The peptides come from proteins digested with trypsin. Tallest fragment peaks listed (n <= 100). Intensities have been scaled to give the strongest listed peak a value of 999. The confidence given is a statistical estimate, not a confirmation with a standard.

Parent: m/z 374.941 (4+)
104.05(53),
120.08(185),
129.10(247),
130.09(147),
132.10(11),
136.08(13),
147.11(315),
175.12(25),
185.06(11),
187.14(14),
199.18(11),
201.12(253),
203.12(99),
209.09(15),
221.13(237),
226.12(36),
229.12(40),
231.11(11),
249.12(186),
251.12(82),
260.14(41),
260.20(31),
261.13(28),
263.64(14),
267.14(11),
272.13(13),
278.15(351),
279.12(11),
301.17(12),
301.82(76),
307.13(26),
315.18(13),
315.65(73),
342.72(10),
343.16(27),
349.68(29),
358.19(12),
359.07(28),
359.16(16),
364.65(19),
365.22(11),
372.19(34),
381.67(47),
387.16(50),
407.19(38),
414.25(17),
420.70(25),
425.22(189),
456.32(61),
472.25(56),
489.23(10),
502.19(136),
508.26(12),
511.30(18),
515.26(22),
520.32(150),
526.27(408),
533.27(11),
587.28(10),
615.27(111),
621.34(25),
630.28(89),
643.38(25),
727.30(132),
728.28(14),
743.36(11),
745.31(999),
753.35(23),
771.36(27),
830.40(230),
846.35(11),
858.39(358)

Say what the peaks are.
147.11 [y1] | 278.15 [y2] | 425.22 [y3] | 526.27 [y4] | 263.64 [y4++] | 515.26 [b4] | 630.28 [b5] | 315.65 [b5++] | 745.31 [b6] | 858.39 [b7] | 129.10 [y1-H2O] | 130.09 [y1-NH3] | 260.14 [y2-H2O] | 261.13 [y2-NH3] | 508.26 [y4-H2O] | 621.34 [y5-H2O] | 226.12 [b2-H2O] | 249.12 [b4-H2O++] | 307.13 [b5-NH3++] | 727.30 [b6-H2O] | 728.28 [b6-NH3] | 364.65 [b6-NH3++] | 420.70 [b7-H2O++] | 830.40 [a7] | 201.12 [int(DI-CO)] | 229.12 [int(DI)] | 251.12 [int(FM-CO)] | 272.13 [int(DR)] | 279.12 [int(FM)] | 387.16 [int(DRN(+0.98))] | 502.19 [int(DRN(+0.98)D)] | 104.05 [immonium M] | 120.08 [immonium F]

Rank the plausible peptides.
- DKDRN(+0.98)DIITFMK - 0.95

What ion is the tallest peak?
m/z 745.31 is identified as b6, representing the first 6 residues (DKDRND), charge 1+.

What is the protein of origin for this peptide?
Cytochrome c (SMACR_02491, A0A8S8ZN55), residues 9 to 20.